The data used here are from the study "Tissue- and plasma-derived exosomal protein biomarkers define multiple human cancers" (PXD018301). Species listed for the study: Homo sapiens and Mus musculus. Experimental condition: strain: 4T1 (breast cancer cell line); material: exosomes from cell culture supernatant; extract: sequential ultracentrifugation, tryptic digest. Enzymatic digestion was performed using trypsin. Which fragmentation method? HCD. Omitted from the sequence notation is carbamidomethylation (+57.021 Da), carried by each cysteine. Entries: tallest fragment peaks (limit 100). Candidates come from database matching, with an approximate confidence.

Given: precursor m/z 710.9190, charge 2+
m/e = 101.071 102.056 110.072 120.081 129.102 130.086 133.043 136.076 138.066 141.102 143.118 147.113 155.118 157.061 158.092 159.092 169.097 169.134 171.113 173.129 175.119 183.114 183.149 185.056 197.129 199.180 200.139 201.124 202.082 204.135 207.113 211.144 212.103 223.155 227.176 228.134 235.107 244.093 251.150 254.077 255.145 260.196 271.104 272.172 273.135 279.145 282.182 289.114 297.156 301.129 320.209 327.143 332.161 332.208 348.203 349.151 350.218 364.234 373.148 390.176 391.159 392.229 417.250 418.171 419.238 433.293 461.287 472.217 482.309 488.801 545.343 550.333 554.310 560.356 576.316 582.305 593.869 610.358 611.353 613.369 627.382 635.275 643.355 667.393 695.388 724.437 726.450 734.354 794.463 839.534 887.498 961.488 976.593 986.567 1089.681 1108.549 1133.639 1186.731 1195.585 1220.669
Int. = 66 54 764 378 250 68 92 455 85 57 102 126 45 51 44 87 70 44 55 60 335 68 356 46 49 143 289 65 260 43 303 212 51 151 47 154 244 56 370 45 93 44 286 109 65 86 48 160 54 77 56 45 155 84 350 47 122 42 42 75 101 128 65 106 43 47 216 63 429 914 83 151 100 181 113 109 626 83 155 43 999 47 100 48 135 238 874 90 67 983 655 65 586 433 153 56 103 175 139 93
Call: YAPLHLVPLIER
Confidence: high
Other contenders: nothing close
PTMs: none
Elemental formula: C68H109N17O16
Theoretical neutral mass: 1419.8238 Da
Bonds covered: 8 of 11
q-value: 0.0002
Neutral mass: 1419.823 Da
Order not shown by the fragments: Y1-A2, P8-L9, I10-E11
Fragment assignments: y1 +R at 175.119, y3 +IE at 417.250, y5 +PL at 627.382, y6 +V at 726.450, y7 +L at 839.534, y8 +H at 976.593, y8++ at 488.801, y9 +L at 1089.681, y9++ at 545.343, y10 +P at 1186.731, y10++ at 593.869, b2 +YA at 235.107, b3 +P at 332.161, b5 +LH at 582.305, b6 +L at 695.388, b7 +V at 794.463, y1-NH3 at 158.092, y5-NH3 at 610.358, b10-H2O++ at 550.333, a2 at 207.113, a5 at 554.310, a6 at 667.393, int(AP-CO) at 141.102, int(AP) at 169.097, int(VP-CO) at 169.134, int(PL-CO) at 183.149, int(VP) at 197.129, int(LI-CO) at 199.180, int(PL) at 211.144, int(LH-CO) at 223.155, int(LI) at 227.176, int(LH) at 251.150, int(APL) at 282.182, int(PLH) at 348.203, int(HLV) at 350.218, int(LHL) at 364.234, int(APLH) at 419.238, int(PLHL) at 461.287, int(PLHLV) at 560.356, imm. E at 102.056, imm. H at 110.072, imm. Y at 136.076
Probably co-isolated: SNSFVYLEPLPR, 2+, precursor 711.38. Ions: b2 at 202.082, y2 at 272.172, b3 at 289.114, y4 at 482.309, y5 at 611.353, y6 at 724.437, y7 at 887.498, y8 at 986.567, y9 at 1133.639, y10 at 1220.669